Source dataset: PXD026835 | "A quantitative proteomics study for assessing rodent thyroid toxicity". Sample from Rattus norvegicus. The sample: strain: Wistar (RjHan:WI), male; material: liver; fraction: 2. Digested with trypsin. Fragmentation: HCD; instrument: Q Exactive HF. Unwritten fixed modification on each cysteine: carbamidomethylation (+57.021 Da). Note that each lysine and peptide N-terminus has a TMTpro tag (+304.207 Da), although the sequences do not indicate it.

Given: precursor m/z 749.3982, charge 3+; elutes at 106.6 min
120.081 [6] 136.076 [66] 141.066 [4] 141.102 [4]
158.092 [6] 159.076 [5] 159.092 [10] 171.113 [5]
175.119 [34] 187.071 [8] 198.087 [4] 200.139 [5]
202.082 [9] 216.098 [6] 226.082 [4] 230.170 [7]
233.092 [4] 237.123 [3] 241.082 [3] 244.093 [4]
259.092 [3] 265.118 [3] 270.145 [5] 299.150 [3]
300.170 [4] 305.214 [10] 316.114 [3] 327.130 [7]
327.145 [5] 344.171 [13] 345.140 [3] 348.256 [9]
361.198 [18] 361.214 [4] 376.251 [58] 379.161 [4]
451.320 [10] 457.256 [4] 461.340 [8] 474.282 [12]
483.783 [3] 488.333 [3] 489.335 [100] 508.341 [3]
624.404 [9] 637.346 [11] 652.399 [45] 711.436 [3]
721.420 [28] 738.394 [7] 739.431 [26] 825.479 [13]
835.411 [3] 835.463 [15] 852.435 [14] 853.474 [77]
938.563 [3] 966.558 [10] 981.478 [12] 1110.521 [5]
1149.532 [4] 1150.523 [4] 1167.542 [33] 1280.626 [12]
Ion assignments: y1 +R at 175.12; y2 +W at 361.20; y3 +L at 474.28; y4 +Y at 637.35; y5 +T at 738.39; y6 +N at 852.44; y7 +E at 981.48; y8 +E at 1110.52; y9 +G at 1167.54; y10 +L at 1280.63; b1 +A at 376.25; b2 +L at 489.34; b3 +Y at 652.40; b4 +S at 739.43; b5 +N at 853.47; b6 +I at 966.56; y1-NH3 at 158.09; y2-NH3 at 344.17; y3-NH3 at 457.26; y6-NH3 at 835.41; y9-H2O at 1149.53; y9-NH3 at 1150.52; b4-H2O at 721.42; b5-H2O at 835.46; a1 at 348.26; a2 at 461.34; a3 at 624.40; a4 at 711.44; a5 at 825.48; a6 at 938.56; int. GE-CO at 159.08; int. LG at 171.11; int. GE at 187.07; int. NT-H2O at 198.09; int. SN at 202.08; int. NT at 216.10; int. EN-H2O at 226.08; int. TY-CO at 237.12; int. EE-H2O at 241.08; int. EN at 244.09; int. EE at 259.09; int. TY at 265.12; int. LW at 300.17; int. GEE at 316.11; int. ENT-H2O at 327.13; int. ENT at 345.14; int. NTY at 379.16; Imm-Y at 136.08; Imm-W at 159.09; whole tag at 305.21
Best hit: ALYSNILGEENTYLWR
Match probability: 0.99
Other contenders: none in contention
Modified residues: only the fixed ones; Chemical formula: C97[13C]7H157N23[15N]2O30; Precursor error: +1.1 ppm; Matched intensity: 92%; Backbone bonds with an ion: 15 of 15; Species: Rattus norvegicus; Order not shown by the fragments: none